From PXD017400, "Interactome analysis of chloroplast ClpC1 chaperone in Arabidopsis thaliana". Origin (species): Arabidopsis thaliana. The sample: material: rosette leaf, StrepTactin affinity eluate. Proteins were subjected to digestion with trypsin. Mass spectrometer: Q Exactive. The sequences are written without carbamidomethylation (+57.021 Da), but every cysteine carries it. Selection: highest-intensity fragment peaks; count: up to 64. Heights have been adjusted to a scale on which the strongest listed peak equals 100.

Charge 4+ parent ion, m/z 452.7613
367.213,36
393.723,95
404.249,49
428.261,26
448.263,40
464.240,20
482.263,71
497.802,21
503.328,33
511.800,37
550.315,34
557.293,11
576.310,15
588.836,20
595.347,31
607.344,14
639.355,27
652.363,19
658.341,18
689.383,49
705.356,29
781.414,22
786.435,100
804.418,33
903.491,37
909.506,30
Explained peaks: 786.435 (y7), 393.723 (y7^2), 482.263 (b4), 689.383 (y6), 404.249 (y3), 448.263 (parent-H2O^4), 511.800 (b9^2), 503.328 (y4), 595.347 (b5), 909.506 (b8), 781.414 (b7), 588.836 (b11^2), 652.363 (b6), 607.344 (y11^2)
Peptide call: (pyro)-QLKELGEKIPGEVKEK [confident, 99%]
PTMs: cyclisation to pyroglutamate on the N-terminus
Formula: C81H138N20O26
Monoisotopic mass: 1807.0091 Da
Precursor mass error: +3.9 ppm
Share of listed intensity explained: 66%
Cleavages seen: 10 of 15
Precursor neutral mass: 1807.016 Da